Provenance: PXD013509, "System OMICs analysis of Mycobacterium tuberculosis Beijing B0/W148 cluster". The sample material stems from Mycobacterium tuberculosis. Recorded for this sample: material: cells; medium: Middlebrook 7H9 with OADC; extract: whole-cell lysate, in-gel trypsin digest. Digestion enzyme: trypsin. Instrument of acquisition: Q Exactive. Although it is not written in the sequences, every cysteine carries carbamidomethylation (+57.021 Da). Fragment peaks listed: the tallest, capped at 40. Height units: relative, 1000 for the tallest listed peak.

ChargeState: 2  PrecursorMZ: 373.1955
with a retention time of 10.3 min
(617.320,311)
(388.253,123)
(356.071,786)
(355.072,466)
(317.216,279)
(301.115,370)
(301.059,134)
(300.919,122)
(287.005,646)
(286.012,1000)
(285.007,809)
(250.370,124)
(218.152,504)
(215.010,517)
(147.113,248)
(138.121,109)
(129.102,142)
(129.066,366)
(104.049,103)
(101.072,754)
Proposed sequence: GANDAVAK (99%)
Mass error: -0.2 ppm; Protein: Superoxide dismutase [Fe] (sodB, P9WGE7); Position in protein: 39-46; Neutral mass: 744.376 Da
Assignments: a2+ 101.072, b2+ 129.066, y1-H2O+ 129.102, y1+ 147.113, y2+ 218.152, internal-AND 301.115, y3+ 317.216, y4+ 388.253, y6+ 617.320